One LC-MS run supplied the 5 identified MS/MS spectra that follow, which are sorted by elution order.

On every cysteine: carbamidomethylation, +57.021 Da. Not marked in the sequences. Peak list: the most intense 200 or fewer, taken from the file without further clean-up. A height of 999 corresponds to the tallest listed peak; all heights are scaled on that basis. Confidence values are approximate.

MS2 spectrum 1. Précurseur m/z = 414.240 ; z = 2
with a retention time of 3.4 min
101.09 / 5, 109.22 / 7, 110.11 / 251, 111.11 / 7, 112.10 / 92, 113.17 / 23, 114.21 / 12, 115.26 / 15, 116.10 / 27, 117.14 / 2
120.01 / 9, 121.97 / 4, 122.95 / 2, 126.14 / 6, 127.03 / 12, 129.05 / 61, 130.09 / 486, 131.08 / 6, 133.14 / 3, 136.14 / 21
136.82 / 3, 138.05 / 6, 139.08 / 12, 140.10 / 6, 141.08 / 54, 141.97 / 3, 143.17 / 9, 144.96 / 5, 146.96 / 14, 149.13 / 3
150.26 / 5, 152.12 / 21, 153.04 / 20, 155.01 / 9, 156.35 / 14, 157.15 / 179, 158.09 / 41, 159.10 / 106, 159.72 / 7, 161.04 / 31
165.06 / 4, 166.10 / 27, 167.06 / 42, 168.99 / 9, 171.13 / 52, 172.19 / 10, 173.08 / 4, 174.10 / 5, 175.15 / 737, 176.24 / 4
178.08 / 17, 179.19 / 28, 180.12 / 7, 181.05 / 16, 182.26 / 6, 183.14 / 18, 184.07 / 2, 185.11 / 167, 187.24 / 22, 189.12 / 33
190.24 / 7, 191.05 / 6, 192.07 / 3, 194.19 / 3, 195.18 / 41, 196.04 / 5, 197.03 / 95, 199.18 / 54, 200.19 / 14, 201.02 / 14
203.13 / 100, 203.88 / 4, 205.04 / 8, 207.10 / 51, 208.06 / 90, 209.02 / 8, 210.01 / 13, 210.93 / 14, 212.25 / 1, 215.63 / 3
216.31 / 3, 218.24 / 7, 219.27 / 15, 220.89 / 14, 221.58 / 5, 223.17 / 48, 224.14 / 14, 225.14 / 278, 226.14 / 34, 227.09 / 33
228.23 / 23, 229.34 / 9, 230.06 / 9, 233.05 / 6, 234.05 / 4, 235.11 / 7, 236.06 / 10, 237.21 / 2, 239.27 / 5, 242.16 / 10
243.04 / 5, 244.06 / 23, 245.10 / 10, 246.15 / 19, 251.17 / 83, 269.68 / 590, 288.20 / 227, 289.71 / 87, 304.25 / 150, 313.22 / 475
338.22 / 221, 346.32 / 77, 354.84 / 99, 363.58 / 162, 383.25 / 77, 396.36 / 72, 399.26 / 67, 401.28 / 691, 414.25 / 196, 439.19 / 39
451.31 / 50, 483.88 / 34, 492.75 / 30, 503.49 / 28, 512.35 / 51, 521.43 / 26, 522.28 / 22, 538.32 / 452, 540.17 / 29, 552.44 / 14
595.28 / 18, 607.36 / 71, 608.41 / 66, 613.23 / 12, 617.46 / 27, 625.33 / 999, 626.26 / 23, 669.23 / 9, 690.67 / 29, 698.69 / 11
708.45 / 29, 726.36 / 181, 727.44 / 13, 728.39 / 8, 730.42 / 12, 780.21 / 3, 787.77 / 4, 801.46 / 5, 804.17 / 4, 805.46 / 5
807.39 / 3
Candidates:
1. TTSHLLR (prob. 99%)
Mods: none
Elemental formula: C35H62N12O11
Precursor neutral mass: 826.465 Da
Order not fixed by the main ion series: none
Identified fragments:
ion	m/z
y1+	175.15
y2+	288.20
y3+	401.28
y4+	538.32
y4++	269.68
y5+	625.33
y5++	313.22
y6+	726.36
b2+	203.13
b5+	540.17
y1-H2O+	157.15
y3-H2O+	383.25
y5-H2O+	607.36
y5-H2O++	304.25
y6-H2O+	708.45
y6-H2O++	354.84
b2-H2O+	185.11
H immonium	110.11
y5+ isotope	626.26
y6+ isotope	727.44

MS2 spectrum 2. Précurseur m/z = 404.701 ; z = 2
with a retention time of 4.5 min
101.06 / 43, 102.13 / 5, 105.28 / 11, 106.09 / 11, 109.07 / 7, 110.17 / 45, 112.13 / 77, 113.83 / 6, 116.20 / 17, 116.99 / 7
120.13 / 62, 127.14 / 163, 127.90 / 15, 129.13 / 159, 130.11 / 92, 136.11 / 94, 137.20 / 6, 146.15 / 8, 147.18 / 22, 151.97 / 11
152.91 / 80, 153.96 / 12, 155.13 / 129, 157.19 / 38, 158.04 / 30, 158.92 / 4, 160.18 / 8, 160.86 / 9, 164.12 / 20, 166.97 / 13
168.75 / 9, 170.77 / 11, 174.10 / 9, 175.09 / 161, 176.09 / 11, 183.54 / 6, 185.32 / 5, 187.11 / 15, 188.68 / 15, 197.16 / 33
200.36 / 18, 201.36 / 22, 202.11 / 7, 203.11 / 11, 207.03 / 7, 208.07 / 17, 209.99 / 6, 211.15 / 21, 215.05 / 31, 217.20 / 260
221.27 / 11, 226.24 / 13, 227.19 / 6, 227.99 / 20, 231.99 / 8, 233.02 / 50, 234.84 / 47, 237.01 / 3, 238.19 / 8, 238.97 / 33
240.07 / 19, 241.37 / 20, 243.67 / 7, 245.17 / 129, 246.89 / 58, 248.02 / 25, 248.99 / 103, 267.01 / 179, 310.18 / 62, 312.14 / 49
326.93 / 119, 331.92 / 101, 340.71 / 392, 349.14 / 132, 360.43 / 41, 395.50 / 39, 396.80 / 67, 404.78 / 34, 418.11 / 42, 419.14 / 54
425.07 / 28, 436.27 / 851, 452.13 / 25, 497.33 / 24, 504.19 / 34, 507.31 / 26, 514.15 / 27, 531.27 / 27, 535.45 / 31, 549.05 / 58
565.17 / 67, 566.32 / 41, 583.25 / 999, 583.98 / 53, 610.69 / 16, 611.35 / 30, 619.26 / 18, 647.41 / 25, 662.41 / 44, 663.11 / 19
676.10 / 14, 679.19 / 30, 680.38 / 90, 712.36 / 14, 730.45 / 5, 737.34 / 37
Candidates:
1. AGPFSSSR (prob. 99%)
Mods: none
Elemental formula: C34H53N11O12
Precursor neutral mass: 807.387 Da
Order not fixed by the main ion series: none
Identified fragments:
ion	m/z
y1+	175.09
y3+	349.14
y4+	436.27
y5+	583.25
y6+	680.38
y6++	340.71
y7+	737.34
b2+	129.13
y1-H2O+	157.19
y2-NH3+	245.17
y4-H2O+	418.11
y6-H2O+	662.41
y6-H2O++	331.92
a2+	101.06
F immonium	120.13

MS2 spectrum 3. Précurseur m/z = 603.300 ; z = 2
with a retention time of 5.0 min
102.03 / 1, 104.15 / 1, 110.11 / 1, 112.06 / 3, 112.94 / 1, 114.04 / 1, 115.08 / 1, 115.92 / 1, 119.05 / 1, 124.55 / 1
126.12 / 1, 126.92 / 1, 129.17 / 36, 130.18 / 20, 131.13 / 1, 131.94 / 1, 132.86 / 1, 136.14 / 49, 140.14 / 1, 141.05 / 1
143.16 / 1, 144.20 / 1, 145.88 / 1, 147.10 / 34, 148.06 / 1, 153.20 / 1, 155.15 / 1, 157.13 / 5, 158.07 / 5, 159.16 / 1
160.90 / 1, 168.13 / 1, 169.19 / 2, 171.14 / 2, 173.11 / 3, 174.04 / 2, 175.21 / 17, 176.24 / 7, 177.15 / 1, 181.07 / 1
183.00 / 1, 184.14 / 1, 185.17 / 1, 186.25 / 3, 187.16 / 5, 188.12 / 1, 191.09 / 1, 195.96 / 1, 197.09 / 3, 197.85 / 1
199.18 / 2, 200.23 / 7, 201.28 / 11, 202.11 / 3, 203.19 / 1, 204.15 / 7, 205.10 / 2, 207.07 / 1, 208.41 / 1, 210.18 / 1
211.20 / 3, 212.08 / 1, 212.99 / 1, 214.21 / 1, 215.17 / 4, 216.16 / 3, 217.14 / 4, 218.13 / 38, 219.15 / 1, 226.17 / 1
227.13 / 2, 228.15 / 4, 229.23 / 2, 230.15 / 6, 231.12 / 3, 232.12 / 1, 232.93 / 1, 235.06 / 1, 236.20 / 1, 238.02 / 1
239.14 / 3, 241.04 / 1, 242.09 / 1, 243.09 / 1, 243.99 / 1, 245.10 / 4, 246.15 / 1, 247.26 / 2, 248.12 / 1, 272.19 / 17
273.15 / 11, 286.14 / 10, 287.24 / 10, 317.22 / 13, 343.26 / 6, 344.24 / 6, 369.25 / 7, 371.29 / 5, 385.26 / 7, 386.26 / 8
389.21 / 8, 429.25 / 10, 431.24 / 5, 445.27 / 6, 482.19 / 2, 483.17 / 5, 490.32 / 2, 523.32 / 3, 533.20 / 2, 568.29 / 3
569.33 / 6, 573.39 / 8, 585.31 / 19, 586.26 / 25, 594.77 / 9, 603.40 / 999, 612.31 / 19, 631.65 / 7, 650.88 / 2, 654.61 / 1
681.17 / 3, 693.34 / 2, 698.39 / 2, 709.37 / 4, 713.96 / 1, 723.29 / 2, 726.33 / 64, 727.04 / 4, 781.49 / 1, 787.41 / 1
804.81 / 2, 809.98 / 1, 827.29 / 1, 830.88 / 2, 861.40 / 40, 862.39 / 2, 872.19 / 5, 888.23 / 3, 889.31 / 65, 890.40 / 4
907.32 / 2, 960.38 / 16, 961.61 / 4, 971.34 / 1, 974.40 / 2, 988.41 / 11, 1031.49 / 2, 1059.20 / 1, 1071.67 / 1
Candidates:
1. RYYENYVAK (prob. 98%)
Mods: none
Elemental formula: C56H80N14O16
Precursor neutral mass: 1204.585 Da
Order not fixed by the main ion series: R1-Y3
Identified fragments:
ion	m/z
y1+	147.10
y2+	218.13
y3+	317.22
y6+	723.29
b3+	483.17
b4+	612.31
b5+	726.33
b6+	889.31
b6++	445.27
b7+	988.41
y2-H2O+	200.23
b5-NH3+	709.37
a1+	129.17
Y immonium	136.14
b6+ isotope	890.40

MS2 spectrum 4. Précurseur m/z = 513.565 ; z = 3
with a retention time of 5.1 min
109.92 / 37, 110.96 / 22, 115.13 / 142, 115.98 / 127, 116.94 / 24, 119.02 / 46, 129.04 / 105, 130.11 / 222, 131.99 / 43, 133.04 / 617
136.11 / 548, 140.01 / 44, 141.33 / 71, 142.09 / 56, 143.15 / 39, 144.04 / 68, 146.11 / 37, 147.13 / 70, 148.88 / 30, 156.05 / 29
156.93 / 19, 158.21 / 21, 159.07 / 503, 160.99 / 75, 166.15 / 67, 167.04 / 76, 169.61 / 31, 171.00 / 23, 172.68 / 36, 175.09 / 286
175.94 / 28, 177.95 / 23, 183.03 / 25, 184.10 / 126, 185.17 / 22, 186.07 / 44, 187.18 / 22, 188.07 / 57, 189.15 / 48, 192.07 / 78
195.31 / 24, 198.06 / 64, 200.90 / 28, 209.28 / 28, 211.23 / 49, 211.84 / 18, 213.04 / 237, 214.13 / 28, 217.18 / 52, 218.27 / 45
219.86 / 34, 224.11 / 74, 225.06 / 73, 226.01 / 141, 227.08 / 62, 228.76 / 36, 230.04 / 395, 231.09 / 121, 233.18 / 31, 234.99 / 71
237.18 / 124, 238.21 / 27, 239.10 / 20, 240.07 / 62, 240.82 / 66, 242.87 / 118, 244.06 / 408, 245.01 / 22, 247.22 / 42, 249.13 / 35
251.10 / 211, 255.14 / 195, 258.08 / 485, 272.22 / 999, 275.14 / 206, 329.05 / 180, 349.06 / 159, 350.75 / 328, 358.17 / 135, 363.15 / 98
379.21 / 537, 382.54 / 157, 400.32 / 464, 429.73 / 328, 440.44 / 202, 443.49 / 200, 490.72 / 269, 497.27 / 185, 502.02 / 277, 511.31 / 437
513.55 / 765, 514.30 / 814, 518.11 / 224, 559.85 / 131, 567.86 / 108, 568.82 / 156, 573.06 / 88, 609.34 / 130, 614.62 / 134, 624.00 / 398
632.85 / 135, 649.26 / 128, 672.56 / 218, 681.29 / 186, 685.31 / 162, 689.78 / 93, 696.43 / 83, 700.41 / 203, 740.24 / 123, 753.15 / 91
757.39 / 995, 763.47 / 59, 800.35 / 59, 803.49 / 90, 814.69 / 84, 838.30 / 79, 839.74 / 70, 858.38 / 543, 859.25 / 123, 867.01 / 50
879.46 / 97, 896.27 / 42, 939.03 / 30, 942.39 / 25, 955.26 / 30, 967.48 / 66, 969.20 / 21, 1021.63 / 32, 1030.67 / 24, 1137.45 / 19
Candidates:
1. CNQDYTGWNKPR (prob. 99%)
Mods: only the fixed ones
Elemental formula: C65H95N21O21S
Precursor neutral mass: 1537.673 Da
Order not fixed by the main ion series: W8-N9
Identified fragments:
ion	m/z
y1+	175.09
y2+	272.22
y3+	400.32
y5+	700.41
y5++	350.75
y6+	757.39
y6++	379.21
y7+	858.38
y7++	429.73
y8+	1021.63
y8++	511.31
y9++	568.82
y10++	632.85
y11++	689.78
b2+	275.14
b4+	518.11
y2-NH3+	255.14
y4-NH3+	497.27
y9-H2O++	559.85
a1+	133.04
b2-NH3+ or y4++	258.08
Y immonium	136.11
W immonium	159.07
y7+ isotope	859.25

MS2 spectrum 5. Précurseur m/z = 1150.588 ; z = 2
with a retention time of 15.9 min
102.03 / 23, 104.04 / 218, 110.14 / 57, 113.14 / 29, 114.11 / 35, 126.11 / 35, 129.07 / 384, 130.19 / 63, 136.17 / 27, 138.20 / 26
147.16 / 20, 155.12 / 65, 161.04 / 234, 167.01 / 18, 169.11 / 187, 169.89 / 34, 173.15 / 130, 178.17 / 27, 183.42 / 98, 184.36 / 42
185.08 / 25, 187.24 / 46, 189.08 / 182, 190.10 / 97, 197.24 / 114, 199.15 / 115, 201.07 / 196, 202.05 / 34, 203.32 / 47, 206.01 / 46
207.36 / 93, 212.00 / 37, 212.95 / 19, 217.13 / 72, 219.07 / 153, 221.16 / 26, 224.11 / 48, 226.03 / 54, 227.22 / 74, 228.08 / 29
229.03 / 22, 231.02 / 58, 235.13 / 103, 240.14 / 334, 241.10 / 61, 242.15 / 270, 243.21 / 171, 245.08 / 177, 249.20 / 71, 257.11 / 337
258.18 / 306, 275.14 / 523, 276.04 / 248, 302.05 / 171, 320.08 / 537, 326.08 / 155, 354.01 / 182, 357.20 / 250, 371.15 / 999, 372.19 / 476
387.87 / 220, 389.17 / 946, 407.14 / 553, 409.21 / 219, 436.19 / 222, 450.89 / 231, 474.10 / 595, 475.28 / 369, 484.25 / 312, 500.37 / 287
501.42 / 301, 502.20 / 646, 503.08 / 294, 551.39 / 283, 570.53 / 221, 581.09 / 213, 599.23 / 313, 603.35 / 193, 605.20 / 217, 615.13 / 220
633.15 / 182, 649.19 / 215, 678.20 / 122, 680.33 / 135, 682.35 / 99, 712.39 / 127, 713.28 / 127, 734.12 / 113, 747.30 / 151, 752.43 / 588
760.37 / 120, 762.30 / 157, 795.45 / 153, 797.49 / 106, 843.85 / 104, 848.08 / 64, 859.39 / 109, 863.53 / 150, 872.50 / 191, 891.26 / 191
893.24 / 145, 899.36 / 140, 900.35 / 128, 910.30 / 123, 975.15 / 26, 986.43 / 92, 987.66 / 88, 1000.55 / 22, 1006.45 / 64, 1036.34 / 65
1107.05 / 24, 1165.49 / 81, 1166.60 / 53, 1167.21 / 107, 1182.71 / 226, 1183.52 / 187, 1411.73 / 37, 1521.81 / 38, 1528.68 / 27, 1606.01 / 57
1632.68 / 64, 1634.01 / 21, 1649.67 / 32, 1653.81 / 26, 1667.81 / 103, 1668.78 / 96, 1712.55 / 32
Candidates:
1. MGMSIIEQLDPVSFSNYLKK (prob. 99%)
Mods: none
Elemental formula: C103H166N24O31S2
Precursor neutral mass: 2299.161 Da
Order not fixed by the main ion series: M1-G2, Q8-D10, P11-S13, S15-N16, Y17-L18
Identified fragments:
ion	m/z
y1+	147.16
y2+	275.14
y4+	551.39
y6+	752.43
y7+	899.36
y10+	1182.71
y14+	1667.81
y15++	891.26
b2+	189.08
b3+	320.08
b4+	407.14
b7+	762.30
y1-H2O+	129.07
y2-H2O+	257.11
y13-NH3+	1521.81
b3-H2O+	302.05
b4-H2O+	389.17
b5-H2O+	502.20
b8-H2O+	872.50
a2+	161.04
b9-NH3+ or y8+	986.43
Y immonium	136.17
b5-H2O+ isotope	503.08
y10+ isotope	1183.52
y14+ isotope	1668.78

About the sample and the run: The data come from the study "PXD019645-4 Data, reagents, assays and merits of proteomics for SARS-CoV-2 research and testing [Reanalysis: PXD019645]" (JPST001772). Spectral libraries for DIA and PRM assays of viral proteins were also generated. Protease used: trypsin. Spectrometer: Orbitrap Fusion Lumos. Fragments were measured at unit resolution, so match them within 0.5 m/z.